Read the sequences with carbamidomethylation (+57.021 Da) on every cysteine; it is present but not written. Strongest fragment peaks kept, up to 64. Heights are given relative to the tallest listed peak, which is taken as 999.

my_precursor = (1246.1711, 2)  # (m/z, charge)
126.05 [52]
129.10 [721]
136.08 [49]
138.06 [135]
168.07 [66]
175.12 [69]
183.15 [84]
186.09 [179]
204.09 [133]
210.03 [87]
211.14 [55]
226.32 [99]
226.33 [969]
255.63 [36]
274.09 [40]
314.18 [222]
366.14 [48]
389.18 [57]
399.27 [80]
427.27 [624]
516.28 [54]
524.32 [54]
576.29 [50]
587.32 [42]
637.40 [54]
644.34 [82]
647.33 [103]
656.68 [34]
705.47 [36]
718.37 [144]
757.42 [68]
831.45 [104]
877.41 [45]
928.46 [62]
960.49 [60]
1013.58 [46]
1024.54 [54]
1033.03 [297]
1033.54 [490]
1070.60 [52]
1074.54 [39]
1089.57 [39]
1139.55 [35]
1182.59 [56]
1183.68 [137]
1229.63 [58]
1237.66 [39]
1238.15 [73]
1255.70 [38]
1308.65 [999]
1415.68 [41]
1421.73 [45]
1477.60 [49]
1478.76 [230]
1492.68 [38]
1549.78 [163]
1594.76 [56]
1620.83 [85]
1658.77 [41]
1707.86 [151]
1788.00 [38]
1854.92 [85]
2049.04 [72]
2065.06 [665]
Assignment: GQKIPIFSAAGLPHNEIAAQICR [confident, 99%]
Formula: C110H179N33O31S
Error: +4.5 ppm
Matched intensity: 63%
Bond coverage: 18 of 22
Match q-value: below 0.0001
Stretches of unproven order: G1-Q2, P13-H14, Q20-C22
Fragment assignments: y11 (1308.65), y19 (2065.06), b4 (427.27), y19(2+)+i (1033.54), y19(2+) (1033.03), y13 (1478.76), b3 (314.18), b2 (186.09), y14 (1549.78), y16 (1707.86), y6 (718.37), b12 (1183.68), y7 (831.45), y5 (647.33), y15 (1620.83), y17 (1854.92), int. IP-CO (183.15), a4 (399.27), p-NH3(2+)+i (1238.15), y1 (175.12), b15-H2O(2+) (757.42), y8 (960.49), int. IP (211.14), b5 (524.32), int. PIFSA (516.28), b6 (637.40), b11 (1070.60), y4 (576.29), b10 (1013.58), y12 (1421.73), int. PIFSAA (587.32), p-NH3(2+) (1237.66), y20(2+) (1089.57), y9 (1074.54)

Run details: The sample was taken from Rattus norvegicus. The study asks how androgen deprivation by orchiectomy changes the visual cortex proteome of male Brown Norway rats. It also tests whether brain-targeted estradiol delivery from DHED prodrug eye drops reverses these changes. The discovery comparison is intact (naive) versus orchiectomized rats, n=5 each; a second set compares orchiectomized rats given DHED or vehicle eye drops for 21 days. Sample details: strain: Brown Norway; material: visual cortex. Protein cleavage by trypsin. Measured on Orbitrap Exploris 480.